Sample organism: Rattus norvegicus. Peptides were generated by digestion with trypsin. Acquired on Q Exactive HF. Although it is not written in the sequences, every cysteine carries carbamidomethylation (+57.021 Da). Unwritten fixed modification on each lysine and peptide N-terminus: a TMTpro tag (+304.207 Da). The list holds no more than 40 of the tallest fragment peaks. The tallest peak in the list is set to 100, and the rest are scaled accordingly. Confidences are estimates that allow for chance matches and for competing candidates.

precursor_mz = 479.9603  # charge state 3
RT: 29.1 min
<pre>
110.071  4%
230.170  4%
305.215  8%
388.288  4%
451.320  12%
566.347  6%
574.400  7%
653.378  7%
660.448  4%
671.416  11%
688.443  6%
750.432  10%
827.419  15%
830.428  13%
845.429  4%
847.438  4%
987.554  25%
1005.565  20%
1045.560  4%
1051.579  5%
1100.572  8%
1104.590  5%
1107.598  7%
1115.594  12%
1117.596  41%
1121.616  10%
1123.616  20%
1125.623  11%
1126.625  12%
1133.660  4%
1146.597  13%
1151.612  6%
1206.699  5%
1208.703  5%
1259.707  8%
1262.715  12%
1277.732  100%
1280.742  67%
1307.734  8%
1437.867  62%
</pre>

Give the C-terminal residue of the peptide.
Lysine (K).

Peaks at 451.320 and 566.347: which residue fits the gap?
A gap of 115.027 fits aspartate (D), residue mass 115.027.

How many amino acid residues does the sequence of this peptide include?
7 residues in total.

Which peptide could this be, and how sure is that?
LRNPSDK (prob. 0.99)

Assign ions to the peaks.
305.22  whole tag
451.32  y1
566.35  y2
574.40  b2
653.38  y3
660.45  a3
671.42  b3-NH3
688.44  b3
750.43  y4
987.55  b6
1437.87  precursor

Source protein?
Glutamate receptor ionotropic, NMDA 1 (Grin1, P35439), residues 672 to 678.

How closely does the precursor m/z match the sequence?
That is an error of -0.4 ppm, since the calculated m/z is 479.9605.